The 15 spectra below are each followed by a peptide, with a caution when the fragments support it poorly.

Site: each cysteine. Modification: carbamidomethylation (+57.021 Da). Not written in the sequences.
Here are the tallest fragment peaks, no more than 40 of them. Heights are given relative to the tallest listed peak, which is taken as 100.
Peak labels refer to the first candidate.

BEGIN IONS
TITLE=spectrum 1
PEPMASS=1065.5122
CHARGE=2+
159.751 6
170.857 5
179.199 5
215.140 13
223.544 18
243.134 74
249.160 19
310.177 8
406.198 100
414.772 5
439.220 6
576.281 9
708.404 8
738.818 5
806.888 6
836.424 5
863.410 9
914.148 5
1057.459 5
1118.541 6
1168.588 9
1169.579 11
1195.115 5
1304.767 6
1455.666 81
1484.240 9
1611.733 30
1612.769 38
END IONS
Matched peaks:
310.18 y2 +YK
439.22 y3 +E
576.28 y4 +H
1168.59 y9
1455.67 y12 +GDD
1611.73 y14 +GV
243.13 b2 +LE
406.20 b3 +Y
215.14 a2
Best hit: LEYIGVGDDGYLKMHEYK
Match confidence: probable
Runners-up: none close
Species: Nitrososphaera viennensis

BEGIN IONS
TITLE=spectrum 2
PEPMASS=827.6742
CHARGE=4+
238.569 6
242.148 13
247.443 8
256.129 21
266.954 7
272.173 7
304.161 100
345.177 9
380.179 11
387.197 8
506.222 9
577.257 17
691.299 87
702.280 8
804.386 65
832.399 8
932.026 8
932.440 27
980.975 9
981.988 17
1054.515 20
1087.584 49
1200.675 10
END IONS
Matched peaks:
304.16 y2 +ER
506.22 y4 +SD
577.26 y5 +A
691.30 y6 +N
804.39 y7 +L
932.44 y8 +Q
980.98 y17^2
1054.52 y18^2 +F
345.18 b4
1087.58 b10
1200.68 b11 +L
256.13 b3-18
242.15 LQ internal
Best hit: TTAALCIVKELFGTSWRDNVLQLNASDER
Match confidence: probable
Runners-up: none close
Species: Nitrososphaera viennensis

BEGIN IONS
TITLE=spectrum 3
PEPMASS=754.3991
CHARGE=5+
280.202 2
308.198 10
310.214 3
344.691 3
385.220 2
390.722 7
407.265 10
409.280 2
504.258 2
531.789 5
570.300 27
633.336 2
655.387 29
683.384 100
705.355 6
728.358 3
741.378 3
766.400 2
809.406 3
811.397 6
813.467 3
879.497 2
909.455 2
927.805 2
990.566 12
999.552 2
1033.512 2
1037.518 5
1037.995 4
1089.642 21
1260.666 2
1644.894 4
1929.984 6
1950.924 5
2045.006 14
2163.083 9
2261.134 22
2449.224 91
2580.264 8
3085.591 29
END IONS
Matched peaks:
344.69 y5^2
705.36 y12^2
809.41 y14^2 +HA
1929.98 y17 +IAQ
2045.01 y18 +D
2449.22 y22
2580.26 y23 +M
3085.59 y28
385.22 b3 +RID
570.30 b5 +QG
683.38 b6 +I
390.72 b7^2 +P
990.57 b9 +PI
1089.64 b10 +V
655.39 a6
308.20 IPP internal
310.21 PIV internal
407.27 PPIV internal
409.28 PIVV internal
633.34 PGIHDI internal
Best hit: RIDQGIPPIVVMPGIHDIAQHATVVSGYDLDERR
Match confidence: probable
Runners-up: none close
Species: Nitrososphaera viennensis

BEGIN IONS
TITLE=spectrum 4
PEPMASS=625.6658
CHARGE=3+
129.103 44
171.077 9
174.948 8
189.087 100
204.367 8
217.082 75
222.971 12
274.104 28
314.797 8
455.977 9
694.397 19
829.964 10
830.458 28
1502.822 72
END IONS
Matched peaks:
694.40 y12^2
1502.82 y13 +D
829.96 y15^2 +GV
217.08 b2 +SE
274.10 b3 +G
129.10 y1-18
189.09 a2
Best hit: SEGVDGVTQSLKERLEK
Match confidence: probable
Runners-up: none close
Species: Nitrososphaera viennensis

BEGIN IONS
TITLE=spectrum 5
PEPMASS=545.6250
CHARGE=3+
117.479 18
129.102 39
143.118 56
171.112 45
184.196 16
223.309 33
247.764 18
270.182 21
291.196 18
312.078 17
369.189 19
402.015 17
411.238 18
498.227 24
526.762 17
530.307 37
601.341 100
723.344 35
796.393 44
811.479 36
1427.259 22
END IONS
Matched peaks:
530.31 y5
601.34 y6 +A
811.48 y8 +PL
369.19 b3 +RPD
498.23 b4 +E
723.34 b6 +PQ
Best hit: RPDEPQTPLAGLNAR
Match confidence: probable
Runners-up: none close
Species: Nitrososphaera viennensis

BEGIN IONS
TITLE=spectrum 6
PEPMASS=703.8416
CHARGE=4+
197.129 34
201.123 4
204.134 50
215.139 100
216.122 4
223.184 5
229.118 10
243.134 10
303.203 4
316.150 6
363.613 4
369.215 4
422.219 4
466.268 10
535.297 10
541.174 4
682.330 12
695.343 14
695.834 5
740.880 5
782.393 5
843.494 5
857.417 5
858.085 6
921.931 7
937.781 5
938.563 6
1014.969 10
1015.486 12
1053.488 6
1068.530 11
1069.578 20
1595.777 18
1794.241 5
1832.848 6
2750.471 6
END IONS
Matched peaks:
204.13 y2 +GK
303.20 y3 +V
466.27 y4 +Y
740.88 y12^2
1595.78 y13 +D
857.42 y22^3
243.13 b2 +EI
215.14 a2
201.12 LD-28 internal
229.12 LD internal
316.15 LDS internal
Best hit: EILDSVKADDMDQIQRWTSDYVGK
Match confidence: probable
Runners-up: none close
Species: Nitrososphaera viennensis

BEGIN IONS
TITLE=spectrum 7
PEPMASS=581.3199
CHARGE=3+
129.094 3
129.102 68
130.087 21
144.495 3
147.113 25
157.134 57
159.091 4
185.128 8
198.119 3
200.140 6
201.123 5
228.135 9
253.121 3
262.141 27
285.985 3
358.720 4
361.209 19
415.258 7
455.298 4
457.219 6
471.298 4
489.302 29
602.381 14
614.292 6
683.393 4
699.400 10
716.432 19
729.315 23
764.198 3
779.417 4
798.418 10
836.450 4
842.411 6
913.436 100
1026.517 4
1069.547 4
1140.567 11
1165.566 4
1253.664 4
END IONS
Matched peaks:
147.11 y1 +K
262.14 y2 +D
361.21 y3 +V
489.30 y4 +K
602.38 y5 +I
716.43 y6 +N
358.72 y6^2
415.26 y7^2 +L
779.42 y13^2
185.13 b2 +AL
683.39 b6
798.42 b7 +D
913.44 b8 +D
457.22 b8^2
1026.52 b9 +L
1140.57 b10 +N
1253.66 b11 +I
129.10 y1-18
130.09 y1-17
471.30 y4-18
699.40 y6-17
157.13 a2
200.14 LN-28 internal
228.14 LN internal
455.30 NIKV internal
Best hit: ALDRLNDDLNIKVDK
Match confidence: confident
Runners-up: none close
Species: Nitrososphaera viennensis

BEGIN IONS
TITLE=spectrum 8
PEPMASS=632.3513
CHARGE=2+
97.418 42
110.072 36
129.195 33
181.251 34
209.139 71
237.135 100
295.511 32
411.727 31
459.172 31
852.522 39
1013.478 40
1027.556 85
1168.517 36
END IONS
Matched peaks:
1027.56 y9
237.14 b2 +HV
209.14 a2
110.07 H immonium
Best hit: HVIIDHAGFVR
Match confidence: possible
Runners-up: none close

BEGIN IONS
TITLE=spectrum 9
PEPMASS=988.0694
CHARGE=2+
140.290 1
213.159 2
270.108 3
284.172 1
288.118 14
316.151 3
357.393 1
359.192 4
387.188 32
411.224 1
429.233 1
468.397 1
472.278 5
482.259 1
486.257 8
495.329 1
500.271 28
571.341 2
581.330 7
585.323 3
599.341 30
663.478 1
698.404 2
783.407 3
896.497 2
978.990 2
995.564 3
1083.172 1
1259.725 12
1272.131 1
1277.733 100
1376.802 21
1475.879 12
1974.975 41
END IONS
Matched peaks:
284.17 y2 +HK
783.41 y8
896.50 y9 +L
995.56 y10 +V
1277.73 y13 +PGK
1376.80 y14 +V
1475.88 y15 +V
288.12 b3 +ASE
387.19 b4 +V
500.27 b5 +I
599.34 b6 +V
698.40 b7 +V
1259.73 y13-18
270.11 b3-18
482.26 b5-18
581.33 b6-18
359.19 a4
472.28 a5
571.34 a6
213.16 VI internal
316.15 SEV internal
429.23 SEVI internal
495.33 PGKVL internal
Best hit: ASEVIVVPGKVLGTGNLGHK
Match confidence: probable
Runners-up: none close
Species: Nitrososphaera viennensis

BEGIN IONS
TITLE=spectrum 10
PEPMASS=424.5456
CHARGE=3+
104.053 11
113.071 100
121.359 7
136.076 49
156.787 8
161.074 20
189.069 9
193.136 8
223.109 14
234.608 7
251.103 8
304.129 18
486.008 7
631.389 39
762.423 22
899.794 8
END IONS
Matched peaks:
631.39 y6
762.42 y7 +M
189.07 b2 +GM
161.07 a2
223.11 SY-28 internal
251.10 SY internal
104.05 M immonium
136.08 Y immonium
Best hit: GMASYMASLGRK
Match confidence: probable
Runners-up: none close
Species: Nitrososphaera viennensis

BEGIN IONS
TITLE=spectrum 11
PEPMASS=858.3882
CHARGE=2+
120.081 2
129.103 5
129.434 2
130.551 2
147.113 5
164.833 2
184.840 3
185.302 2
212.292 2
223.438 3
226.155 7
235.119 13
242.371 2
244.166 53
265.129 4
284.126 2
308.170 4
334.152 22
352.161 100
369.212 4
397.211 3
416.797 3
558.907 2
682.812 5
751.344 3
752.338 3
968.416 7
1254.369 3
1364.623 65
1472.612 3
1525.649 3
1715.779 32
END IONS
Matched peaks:
147.11 y1 +K
244.17 y2 +P
752.34 y6
968.42 y8 +SE
1364.62 y12
682.81 y12^2
751.34 y13^2 +H
352.16 b3 +DVH
1472.61 b13
129.10 y1-18
226.16 y2-18
334.15 b3-18
1715.78 p
235.12 HP internal
284.13 PGE internal
397.21 PGEI internal
120.08 F immonium
Best hit: DVHPGEISENFSCPK
Match confidence: probable
Runners-up: none close
Species: Nitrososphaera viennensis

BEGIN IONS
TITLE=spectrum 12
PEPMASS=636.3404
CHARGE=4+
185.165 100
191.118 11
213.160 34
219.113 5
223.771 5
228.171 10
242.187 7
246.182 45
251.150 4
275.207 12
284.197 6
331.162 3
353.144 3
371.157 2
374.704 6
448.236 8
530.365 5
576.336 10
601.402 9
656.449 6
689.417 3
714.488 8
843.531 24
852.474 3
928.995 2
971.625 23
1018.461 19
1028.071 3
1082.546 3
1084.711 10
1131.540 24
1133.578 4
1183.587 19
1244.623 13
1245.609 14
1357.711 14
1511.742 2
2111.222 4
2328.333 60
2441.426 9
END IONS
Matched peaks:
246.18 y2 +VK
448.24 y4 +SD
576.34 y5 +K
689.42 y6 +L
852.47 y7 +Y
1082.55 y9 +DD
1183.59 y10 +T
1511.74 y13 +SQI
228.17 y2-18
929.00 y16-18^2
Best hit: IGPTDALLHLSQITDDYLKSDVK
Match confidence: probable
Runners-up: none close
Species: Nitrososphaera viennensis

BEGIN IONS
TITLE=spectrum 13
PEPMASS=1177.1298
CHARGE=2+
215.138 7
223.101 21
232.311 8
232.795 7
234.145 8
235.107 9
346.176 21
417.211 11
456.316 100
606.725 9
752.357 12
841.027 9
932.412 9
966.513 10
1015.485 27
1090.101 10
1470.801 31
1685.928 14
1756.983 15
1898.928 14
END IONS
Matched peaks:
456.32 y4
1470.80 y12
235.11 b2 +YA
752.36 b7-18
215.14 TI internal
Best hit: YAYSLATIFNSFYEKVPVLK
Match confidence: possible
Runners-up: none close

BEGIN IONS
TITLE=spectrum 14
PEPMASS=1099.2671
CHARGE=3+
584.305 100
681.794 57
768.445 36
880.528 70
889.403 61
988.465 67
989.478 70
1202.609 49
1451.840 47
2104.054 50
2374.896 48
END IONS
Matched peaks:
584.31 y5
889.40 y8 +SSM
988.47 y9 +V
1202.61 y11 +TI
880.53 b8
Best hit: AVRPLTEIKSVESIVTELQTIVSSMPNPEK
Match confidence: possible
Runners-up: none close

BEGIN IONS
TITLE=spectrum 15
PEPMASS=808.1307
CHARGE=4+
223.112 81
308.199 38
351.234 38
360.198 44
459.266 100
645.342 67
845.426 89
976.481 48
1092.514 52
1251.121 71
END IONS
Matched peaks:
360.20 y3 +NAR
459.27 y4 +V
645.34 y5 +W
845.43 y7 +AE
976.48 y8 +M
Best hit: QDRYSDAYYLHGLAVETAEAMAEWVNAR
Match confidence: possible
Runners-up: none close

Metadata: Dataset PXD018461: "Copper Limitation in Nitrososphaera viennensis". Organism of origin: Nitrososphaera viennensis EN76. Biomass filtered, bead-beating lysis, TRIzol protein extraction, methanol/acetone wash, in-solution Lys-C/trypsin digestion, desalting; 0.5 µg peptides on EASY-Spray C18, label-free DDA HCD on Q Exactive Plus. Digestion: trypsin. Source instrument: Q Exactive Plus. Charge deconvolution was applied to those fragments whose charge was readable.